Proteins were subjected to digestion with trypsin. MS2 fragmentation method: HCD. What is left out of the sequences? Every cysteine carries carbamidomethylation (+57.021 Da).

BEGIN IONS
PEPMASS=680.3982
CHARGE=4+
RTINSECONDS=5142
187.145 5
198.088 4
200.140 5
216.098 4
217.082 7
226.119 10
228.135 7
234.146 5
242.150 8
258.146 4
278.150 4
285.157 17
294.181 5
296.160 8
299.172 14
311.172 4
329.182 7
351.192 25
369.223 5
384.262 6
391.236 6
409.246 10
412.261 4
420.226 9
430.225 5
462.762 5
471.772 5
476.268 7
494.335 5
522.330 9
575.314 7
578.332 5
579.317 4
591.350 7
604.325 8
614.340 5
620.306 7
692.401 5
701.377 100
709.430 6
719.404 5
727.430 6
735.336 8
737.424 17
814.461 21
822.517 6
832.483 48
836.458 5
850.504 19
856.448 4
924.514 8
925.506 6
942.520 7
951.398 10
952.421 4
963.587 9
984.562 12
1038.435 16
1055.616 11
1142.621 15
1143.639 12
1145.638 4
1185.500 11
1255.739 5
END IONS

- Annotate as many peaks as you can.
  198.088 internal-NT-18, 200.140 internal-NI-28, 216.098 internal-NT, 226.119 internal-PQ, 228.135 internal-NI, 242.150 internal-AGI, 278.150 internal-PPT-18, 296.160 internal-PPT, 299.172 b3, 311.172 internal-NIT-18, 329.182 internal-NIT, 351.192 y6(2+), 384.262 a4, 409.246 internal-TLPP, 412.261 b4, 476.268 y4, 522.330 internal-PPTLL, 604.325 y5, 614.340 b6, 701.377 y6, 709.430 b7-18, 727.430 b7, 814.461 y7, 832.483 y16(2+), 924.514 b9-18, 925.506 b9-17, 942.520 b9, 984.562 y9, 1055.616 b10, 1142.621 y11, 1145.638 y22-17(2+), 1255.739 y12

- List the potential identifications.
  {"LANITTINTLPPTLLSAGILPQMVAR": 0.99}

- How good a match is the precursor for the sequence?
  The computed m/z is 680.3951; the error is therefore +4.5 ppm.

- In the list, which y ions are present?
  y4, y5, y6, y7, y9, y11, y12 and y16.